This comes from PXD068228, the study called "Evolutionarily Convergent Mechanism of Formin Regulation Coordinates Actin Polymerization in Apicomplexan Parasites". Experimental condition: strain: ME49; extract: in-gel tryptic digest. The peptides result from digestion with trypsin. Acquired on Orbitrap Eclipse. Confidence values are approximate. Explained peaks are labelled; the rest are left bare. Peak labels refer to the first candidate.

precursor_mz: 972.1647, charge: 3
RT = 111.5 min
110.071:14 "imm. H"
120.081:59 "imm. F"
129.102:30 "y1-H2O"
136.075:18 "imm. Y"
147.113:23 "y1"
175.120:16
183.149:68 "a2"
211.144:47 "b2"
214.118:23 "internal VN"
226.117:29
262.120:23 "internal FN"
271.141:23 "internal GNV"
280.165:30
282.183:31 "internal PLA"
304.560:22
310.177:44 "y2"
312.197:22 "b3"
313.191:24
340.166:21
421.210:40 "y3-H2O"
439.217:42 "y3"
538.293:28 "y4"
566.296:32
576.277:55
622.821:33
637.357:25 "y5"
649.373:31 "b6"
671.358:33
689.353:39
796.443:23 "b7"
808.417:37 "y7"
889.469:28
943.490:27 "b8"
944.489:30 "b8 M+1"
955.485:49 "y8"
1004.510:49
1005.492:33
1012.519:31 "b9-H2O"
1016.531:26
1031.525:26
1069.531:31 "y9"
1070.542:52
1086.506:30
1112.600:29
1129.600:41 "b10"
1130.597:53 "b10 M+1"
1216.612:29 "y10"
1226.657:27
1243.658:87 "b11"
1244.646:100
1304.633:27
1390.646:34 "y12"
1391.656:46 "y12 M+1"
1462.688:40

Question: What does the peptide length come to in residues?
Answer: 26 residues.

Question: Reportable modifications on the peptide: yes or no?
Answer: Nope.

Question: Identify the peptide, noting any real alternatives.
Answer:
1. LPTIHSFFSVNPLASSFNFGNVVEYK | 0.99

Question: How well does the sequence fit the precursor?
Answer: From the calculated m/z, 972.1640, an error of +0.7 ppm follows.

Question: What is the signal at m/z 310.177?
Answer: The peak at m/z 310.177 is assigned to y2, which represents the last 2 residues (YK), charge 1+.